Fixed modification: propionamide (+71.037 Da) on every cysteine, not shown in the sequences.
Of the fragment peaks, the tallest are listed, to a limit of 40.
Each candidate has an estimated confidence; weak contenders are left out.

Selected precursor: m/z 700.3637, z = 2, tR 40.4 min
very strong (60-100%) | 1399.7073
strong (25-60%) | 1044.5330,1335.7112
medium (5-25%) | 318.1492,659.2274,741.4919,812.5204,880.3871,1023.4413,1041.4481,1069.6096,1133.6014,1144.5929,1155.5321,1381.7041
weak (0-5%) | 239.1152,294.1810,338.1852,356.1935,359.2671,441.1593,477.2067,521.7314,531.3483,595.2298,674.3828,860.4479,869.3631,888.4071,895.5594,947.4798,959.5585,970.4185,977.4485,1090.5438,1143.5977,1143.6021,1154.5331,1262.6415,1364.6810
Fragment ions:
ion	m/z
a2	239.1152
y3	359.2671
b3	441.1593
y5	531.3483
b5-CH4SO	595.2298
b5	659.2274
y7	741.4919
y8	812.5204
b7	869.3631
y9-CH4SO	895.5594
y9	959.5585
b8	970.4185
b9-CH4SO	977.4485
b9-H2O	1023.4413
b9	1041.4481
y10-CH4SO	1069.6096
y10	1133.6014
b10	1154.5331
y11	1262.6415
precursor	1399.7073
Proposed peptide: HECM[Oxidation]APLTALVK
P(correct): 99%
Formula: C60H102N16O18S2; Precursor mass error: +9.2 ppm; Cleavages seen: 9 of 11; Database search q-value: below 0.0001; Source protein: DNA-dependent protein kinase catalytic subunit (PRKDC, P78527); Organism: Homo sapiens

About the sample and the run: The sample was obtained from Homo sapiens. Enzymatic digestion was performed using trypsin. The data come from timsTOF Pro.